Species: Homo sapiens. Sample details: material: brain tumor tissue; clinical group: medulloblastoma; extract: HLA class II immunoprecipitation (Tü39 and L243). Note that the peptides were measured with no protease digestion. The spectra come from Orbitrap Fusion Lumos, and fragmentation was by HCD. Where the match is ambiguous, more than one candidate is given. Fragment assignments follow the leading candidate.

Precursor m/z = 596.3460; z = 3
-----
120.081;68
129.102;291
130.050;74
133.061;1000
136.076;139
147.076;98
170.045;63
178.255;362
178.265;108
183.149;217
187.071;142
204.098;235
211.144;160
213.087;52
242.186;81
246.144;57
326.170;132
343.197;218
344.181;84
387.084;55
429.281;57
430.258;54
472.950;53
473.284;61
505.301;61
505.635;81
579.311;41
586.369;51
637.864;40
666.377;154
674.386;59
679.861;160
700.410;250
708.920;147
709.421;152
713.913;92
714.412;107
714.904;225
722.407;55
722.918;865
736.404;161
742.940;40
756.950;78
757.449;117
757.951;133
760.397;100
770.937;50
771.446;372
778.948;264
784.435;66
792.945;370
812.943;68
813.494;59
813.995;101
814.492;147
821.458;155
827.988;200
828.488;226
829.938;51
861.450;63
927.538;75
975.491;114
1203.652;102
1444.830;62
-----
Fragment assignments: imm(F) = 120.081 | y1 = 133.061 | b2 = 242.186 | y2 = 246.144 | y3-17 = 326.170 | y3 = 343.197 | b10^2+ = 637.864 | b11^2+ = 666.377 | b12-18^2+ = 713.913 | b12-18^2+ iso1 = 714.412 | b12^2+ = 722.918 | b6 = 771.446 | b14^2+ = 827.988 | b14^2+ iso1 = 828.488 | b12 = 1444.830
Best candidate: IKNKTWKFVEGLPIN
How sure: near certain, 99%
PTMs: none | Calculated mass: 1786.0141 Da | Precursor mass error: +1.1 ppm | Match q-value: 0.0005 | Protein: Malate dehydrogenase, cytoplasmic (MDH1, P40925) | Protein positions: 292-306 | Protein's organism: Homo sapiens | Stretches of unproven order: I1-K2, N3-W6, K7-E10
Probably co-isolated: IERPTYTNLNRLIGQ (3+), giving y1 = 147.076 | y2 = 204.098 | y5 = 586.369 | y6 = 700.410 | b6 = 760.397 | y7 = 813.494 | b7 = 861.450 | y8 = 927.538 | b8 = 975.491